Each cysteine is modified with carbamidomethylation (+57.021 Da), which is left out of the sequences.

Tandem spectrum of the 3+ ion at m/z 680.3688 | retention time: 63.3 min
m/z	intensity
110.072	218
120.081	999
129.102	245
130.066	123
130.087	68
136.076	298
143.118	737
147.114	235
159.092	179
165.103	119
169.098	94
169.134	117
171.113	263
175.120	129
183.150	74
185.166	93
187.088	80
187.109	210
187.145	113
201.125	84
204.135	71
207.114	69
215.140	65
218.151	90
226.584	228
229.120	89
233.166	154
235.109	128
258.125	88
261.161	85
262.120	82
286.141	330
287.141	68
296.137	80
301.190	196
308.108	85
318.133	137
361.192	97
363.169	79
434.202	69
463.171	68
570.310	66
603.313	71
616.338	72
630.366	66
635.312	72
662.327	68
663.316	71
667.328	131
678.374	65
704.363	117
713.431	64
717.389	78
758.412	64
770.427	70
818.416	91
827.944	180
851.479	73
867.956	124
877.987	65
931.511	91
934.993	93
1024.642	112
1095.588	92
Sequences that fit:
1) GLDVDALFISHIQVNQAAK (99%)
Molecular formula: C91H147N25O28; Error: -0.1 ppm; Explained intensity: 48%; Backbone bonds with an ion: 10 of 18; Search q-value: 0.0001; Precursor neutral mass: 2038.085 Da
Explained peaks: imm(H) (110.072), imm(F) (120.081), y1-H2O (129.102), y1-NH3 (130.087), a2 (143.118), y1 (147.114), b2 (171.113), y2-NH3 (201.125), y2 (218.151), int LD (229.120), int LF-CO (233.166), int LF (261.161), b3 (286.141), y6 (630.366), y12²⁺ (678.374), y7 (758.412), y14²⁺ (770.427), y15²⁺ (827.944), y17²⁺ (934.993), y10 (1095.588)

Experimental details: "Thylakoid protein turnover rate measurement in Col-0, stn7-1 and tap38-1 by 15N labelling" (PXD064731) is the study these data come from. Taxon: Arabidopsis thaliana. Conditions of this sample: strain: Col-0; genotype: wild type; treatment: 15N metabolic labelling. Protease for the digest: trypsin. The instrument in this experiment was Orbitrap Exploris 240; ions were fragmented by HCD.